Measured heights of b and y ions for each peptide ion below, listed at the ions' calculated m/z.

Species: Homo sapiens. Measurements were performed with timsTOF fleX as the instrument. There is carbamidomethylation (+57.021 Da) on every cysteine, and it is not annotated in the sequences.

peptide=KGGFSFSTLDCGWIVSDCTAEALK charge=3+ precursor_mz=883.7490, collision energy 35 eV
600.771 58 b11^2
722.322 69 b13^2
812.394 63 b8
871.914 38 b16^2
907.419 43 y8
925.478 48 b9
994.451 100 y9
1013.466 62 y18^2
1040.505 23 b10
1093.519 64 y10

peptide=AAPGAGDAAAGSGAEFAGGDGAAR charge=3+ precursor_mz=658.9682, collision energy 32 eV
583.265 48 y13^2
682.315 38 b9
753.353 77 b10
804.356 79 y19^2
821.390 15 y9
897.406 88 b12
916.912 70 y22^2
950.433 86 y10
952.430 37 y23^2
954.428 47 b13
1021.470 84 y11
1025.465 16 b14
1078.491 63 y12
1154.507 100 b15
1222.545 78 y14

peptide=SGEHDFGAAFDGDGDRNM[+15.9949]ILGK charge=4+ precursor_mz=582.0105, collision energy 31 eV
596.239 46 b12^2
653.752 100 b13^2
730.279 19 b7
801.316 77 b8
872.353 52 b9
948.366 94 b18^2
1019.530 87 y9

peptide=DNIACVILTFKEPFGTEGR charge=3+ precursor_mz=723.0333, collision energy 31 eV
763.373 12 y7
877.451 94 y15^2
892.416 22 y8
912.969 100 y16^2
969.511 56 y17^2
1167.579 21 y10

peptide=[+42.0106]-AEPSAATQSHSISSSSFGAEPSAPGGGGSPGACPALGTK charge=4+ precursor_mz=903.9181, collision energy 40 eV
643.812 66 y15^2
727.856 56 y17^2
874.445 39 y9
884.420 29 y20^2
885.395 63 b9
919.939 73 y21^2
923.416 97 b19^2
948.449 65 y22^2
971.498 60 y10
1021.984 100 y23^2
1022.454 40 b10
1036.464 45 b21^2
1058.530 29 y11
1065.500 51 y24^2
1109.486 62 b11

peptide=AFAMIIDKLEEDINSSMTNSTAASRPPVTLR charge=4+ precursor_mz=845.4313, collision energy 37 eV
647.359 37 b6
688.842 9 b12^2
735.905 32 y14^2
801.425 23 y15^2
802.405 50 b14^2
844.941 7 y16^2
845.921 41 b15^2
888.457 7 y17^2
889.438 52 b16^2
890.480 18 b8
925.558 27 y8
945.479 100 y18^2
1002.021 42 y19^2
1003.565 47 b9
1005.482 40 b18^2
1059.534 52 y20^2
1062.503 41 b19^2
1124.055 12 y21^2
1132.607 41 b10
1188.577 60 y22^2

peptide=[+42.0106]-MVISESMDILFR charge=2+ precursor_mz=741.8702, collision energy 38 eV
794.423 74 y6
881.455 60 y7
935.385 100 b8
1010.498 57 y8
1048.469 42 b9
1097.530 74 y9
1210.614 62 y10

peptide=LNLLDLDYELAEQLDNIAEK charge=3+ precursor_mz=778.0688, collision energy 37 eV
930.489 36 y8
1059.532 100 y9
1089.546 50 b9
1130.569 36 y10

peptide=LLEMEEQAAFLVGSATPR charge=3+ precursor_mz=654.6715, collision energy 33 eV
588.310 15 y6
944.439 53 b8
947.531 43 y9
1015.477 100 b9
1089.605 73 y11
1162.545 39 b10

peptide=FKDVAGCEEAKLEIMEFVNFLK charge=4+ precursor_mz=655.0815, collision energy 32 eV
620.377 11 y5
739.353 58 b13^2
767.445 26 y6
861.415 53 b15^2
896.488 38 y7
907.398 63 b8
920.482 65 y15^2
925.937 100 b16^2
999.471 44 b17^2
1000.497 45 y16^2
1027.528 37 y8
1036.440 54 b9
1107.478 67 b10
1140.612 12 y9

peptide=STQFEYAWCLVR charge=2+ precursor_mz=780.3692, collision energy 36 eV
733.381 20 y5
756.320 8 b6
827.357 7 b7
967.482 100 y7
1013.436 20 b8
1096.524 43 y8
1173.467 38 b9